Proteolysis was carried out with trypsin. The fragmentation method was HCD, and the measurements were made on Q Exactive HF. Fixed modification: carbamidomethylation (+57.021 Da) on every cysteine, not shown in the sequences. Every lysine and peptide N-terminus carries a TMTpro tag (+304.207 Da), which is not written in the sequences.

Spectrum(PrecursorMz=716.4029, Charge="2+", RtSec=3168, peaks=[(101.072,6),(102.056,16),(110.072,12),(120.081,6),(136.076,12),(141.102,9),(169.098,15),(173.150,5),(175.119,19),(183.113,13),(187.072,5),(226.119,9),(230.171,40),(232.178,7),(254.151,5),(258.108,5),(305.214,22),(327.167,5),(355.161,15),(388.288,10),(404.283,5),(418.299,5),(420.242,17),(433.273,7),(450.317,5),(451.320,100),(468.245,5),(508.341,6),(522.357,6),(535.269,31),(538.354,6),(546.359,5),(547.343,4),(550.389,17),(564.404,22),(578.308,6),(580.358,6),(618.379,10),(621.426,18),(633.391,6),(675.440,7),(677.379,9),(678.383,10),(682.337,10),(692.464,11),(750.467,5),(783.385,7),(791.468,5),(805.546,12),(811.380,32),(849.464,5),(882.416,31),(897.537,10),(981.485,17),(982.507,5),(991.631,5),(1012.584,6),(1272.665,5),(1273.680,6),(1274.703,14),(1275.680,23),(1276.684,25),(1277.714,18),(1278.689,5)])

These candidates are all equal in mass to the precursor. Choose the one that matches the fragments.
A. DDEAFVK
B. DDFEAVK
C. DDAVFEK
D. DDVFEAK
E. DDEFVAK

The answer is B.

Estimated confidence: very strong
What each peak is:
451.320: y1
550.389: y2
621.426: y3
750.467: y4
897.537: y5
420.242: b1
535.269: b2
682.337: b3
811.380: b4
882.416: b5
981.485: b6
783.385: a4
102.056: imm E
120.081: imm F
305.214: cleaved tag